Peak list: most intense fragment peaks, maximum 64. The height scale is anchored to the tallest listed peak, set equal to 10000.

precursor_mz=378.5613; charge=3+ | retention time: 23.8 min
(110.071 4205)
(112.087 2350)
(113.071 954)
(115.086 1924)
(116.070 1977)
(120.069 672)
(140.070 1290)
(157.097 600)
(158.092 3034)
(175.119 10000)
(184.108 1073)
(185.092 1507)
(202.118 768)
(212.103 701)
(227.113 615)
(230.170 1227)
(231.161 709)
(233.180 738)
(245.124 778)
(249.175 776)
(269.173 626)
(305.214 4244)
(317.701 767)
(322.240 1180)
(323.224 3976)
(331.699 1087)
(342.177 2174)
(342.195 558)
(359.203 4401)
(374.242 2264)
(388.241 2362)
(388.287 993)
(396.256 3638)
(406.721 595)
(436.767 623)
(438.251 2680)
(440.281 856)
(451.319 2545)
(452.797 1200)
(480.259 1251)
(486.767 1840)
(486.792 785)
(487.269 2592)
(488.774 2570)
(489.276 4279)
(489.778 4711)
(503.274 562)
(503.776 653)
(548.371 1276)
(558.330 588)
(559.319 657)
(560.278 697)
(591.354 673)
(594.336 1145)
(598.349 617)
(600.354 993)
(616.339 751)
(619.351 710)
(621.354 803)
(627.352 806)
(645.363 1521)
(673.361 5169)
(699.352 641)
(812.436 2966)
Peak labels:
mz,ion
175.12,y1
673.36,y7
359.20,y3
305.21,cleaved tag
158.09,y1-NH3
388.24,b5^2+
112.09,immonium R-NH3
342.18,y3-NH3
645.36,b4-NH3
331.70,b4^2+
245.12,y2-NH3
616.34,y6
231.16,b1^2+
559.32,y5
436.77,b6^2+
558.33,b3-NH3
Suggested sequence: [TMTpro]-RGGSLPSR
Estimated confidence: 99%
Close rivals: none
Molecular formula: C41[13C]7H85N15[15N]2O14
Share of listed intensity explained: 36%
Bonds covered: 7 of 7
Protein: Basement membrane-specific heparan sulfate proteoglycan core protein (HSPG2, P98160)
Order not fixed by the main ion series: none

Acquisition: The sample material stems from Homo sapiens. Enzyme used for proteolysis: trypsin. Setup: Orbitrap Exploris 480, HCD.